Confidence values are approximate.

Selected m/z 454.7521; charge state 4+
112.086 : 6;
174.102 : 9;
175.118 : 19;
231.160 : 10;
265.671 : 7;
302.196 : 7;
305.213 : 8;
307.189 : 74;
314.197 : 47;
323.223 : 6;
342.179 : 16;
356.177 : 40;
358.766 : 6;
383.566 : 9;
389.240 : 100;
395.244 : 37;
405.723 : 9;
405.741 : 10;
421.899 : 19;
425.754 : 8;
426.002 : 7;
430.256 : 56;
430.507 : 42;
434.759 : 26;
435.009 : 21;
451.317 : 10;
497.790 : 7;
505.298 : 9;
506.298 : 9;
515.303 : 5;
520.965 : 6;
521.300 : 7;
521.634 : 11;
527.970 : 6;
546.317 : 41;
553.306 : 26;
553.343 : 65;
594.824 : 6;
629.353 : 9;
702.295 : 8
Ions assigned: 112.086 Imm-R-NH3, 175.118 y1, 231.160 b1++, 305.213 whole tag, 314.197 b3-H3PO4++, 421.899 b8+++, 430.256 precursor-H3PO4++++, 430.507 precursor-H3PO4++++ 13C, 497.790 y9++, 546.317 y10++, 553.306 y5, 629.353 y12-H3PO4++
Proposed peptide: [+304.2071]-RPS[+79.9663]PLATRPPPSR (prob. 0.65); or something unlisted (prob. 0.35)
Precursor neutral mass: 1814.979 Da

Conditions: Phosphoproteomics runs (pSer/pThr/pTyr) of TMT-labelled multiplexed samples, acquired in several TMT batches, each fractionated before LC-MS. Enzyme used for proteolysis: trypsin. The data were collected using HCD fragmentation.